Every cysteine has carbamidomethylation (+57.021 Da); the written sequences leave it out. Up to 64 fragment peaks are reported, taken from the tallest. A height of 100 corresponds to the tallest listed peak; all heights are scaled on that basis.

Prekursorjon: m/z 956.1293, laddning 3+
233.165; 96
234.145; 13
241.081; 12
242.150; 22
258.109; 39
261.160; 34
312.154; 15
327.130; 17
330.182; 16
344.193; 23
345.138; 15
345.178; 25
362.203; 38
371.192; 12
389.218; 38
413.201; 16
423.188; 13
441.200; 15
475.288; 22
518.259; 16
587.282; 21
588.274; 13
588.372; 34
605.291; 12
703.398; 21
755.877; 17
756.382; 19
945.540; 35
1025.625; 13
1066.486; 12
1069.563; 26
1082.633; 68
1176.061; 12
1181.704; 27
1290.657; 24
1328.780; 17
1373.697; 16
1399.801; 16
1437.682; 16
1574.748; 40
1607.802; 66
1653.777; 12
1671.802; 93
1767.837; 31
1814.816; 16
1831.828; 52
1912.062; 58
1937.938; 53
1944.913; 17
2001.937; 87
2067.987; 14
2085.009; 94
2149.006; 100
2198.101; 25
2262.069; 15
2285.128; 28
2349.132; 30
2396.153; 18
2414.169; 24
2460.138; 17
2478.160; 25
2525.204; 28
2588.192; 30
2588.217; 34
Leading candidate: FIQESIFGICPHM[Oxidation]TEDNKDLIQSK 99%
Elemental formula: C125H196N32O41S2
Theoretical neutral mass: 2865.3677 Da
Precursor error: -0.6 ppm
Matched intensity: 76%
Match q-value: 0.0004
Order not shown by the fragments: F1-I2, T14-D16, N17-K18, S23-K24
Annotated peaks:
2149.006 → y18
233.165 → a2
2085.009 → y18-CH4SO
1671.802 → y14
2001.937 → y17
1607.802 → y14-CH4SO
1937.938 → y17-CH4SO
1831.828 → y15
1574.748 → y13
258.109 → QE internal
389.218 → b3
362.203 → y3
945.540 → y8
588.372 → y5
2588.217 → y22-H2O
261.160 → b2
1767.837 → y15-CH4SO
2349.132 → y20
2285.128 → y20-CH4SO
2198.101 → y19-CH4SO
2478.160 → y21
345.178 → y3-NH3
2414.169 → y21-CH4SO
1290.657 → y11
344.193 → y3-H2O
475.288 → y4
242.150 → IQ internal
703.398 → y6
587.282 → b5-H2O
1944.913 → y16
2460.138 → y21-H2O
327.130 → QES-H2O internal
1437.682 → y12
518.259 → b4
1814.816 → y15-NH3
1373.697 → y12-CH4SO
345.138 → QES internal
2262.069 → y19
234.145 → y2
605.291 → b5
371.192 → IQE internal
1653.777 → y14-H2O
1066.486 → y18-NH3^2

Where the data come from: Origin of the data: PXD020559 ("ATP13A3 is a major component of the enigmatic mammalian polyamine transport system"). The sample comes from Cricetulus griseus. The protein sample was treated with trypsin for digestion. Source instrument: Q Exactive HF. Fragment m/z values are singly charged equivalents where a charge could be assigned, and as recorded otherwise.